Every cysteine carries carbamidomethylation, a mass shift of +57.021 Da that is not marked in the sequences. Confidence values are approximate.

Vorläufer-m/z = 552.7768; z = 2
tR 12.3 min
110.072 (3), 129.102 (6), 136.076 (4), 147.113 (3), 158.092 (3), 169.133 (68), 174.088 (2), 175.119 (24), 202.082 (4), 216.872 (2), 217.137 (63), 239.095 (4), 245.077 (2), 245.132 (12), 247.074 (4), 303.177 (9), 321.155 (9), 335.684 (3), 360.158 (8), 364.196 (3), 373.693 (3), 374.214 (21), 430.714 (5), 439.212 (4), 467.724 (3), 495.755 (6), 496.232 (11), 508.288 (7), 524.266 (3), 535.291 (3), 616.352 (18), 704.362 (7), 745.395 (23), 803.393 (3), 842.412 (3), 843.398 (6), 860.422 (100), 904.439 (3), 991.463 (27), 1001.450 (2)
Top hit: LMDEK[GG]AQR [almost certain]
PTMs: a diglycine remnant of ubiquitin on K5; Chemical formula: C44H77N15O16S; Monoisotopic mass: 1103.5393 Da; Explained intensity: 69%; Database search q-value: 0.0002; Taxon: Phaffia rhodozyma; Measured neutral mass: 1103.539 Da; Order not shown by the fragments: none
Peak annotations: 158.092 is y1-NH3+; 175.119 is y1+; 217.137 is a2+; 245.077 is internal DE; 245.132 is b2+; 247.074 is internal MD; 303.177 is y2+; 360.158 is b3+; 364.196 is y5-H2O++; 374.214 is y3+; 430.714 is y6++; 496.232 is y7++; 616.352 is y4+; 745.395 is y5+; 842.412 is y6-H2O+; 843.398 is y6-NH3+; 860.422 is y6+; 991.463 is y7+

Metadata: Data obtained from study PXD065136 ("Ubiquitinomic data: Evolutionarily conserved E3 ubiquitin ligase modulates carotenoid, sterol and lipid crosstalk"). Derived from Phaffia rhodozyma. Sample details: strain: CBS 6938; genotype: wild type; material: cells; time: 12 h culture; extract: K-ε-GG ubiquitin remnant peptide enrichment. The sample was digested using trypsin. Spectra from Q Exactive HF-X, fragmentation method HCD.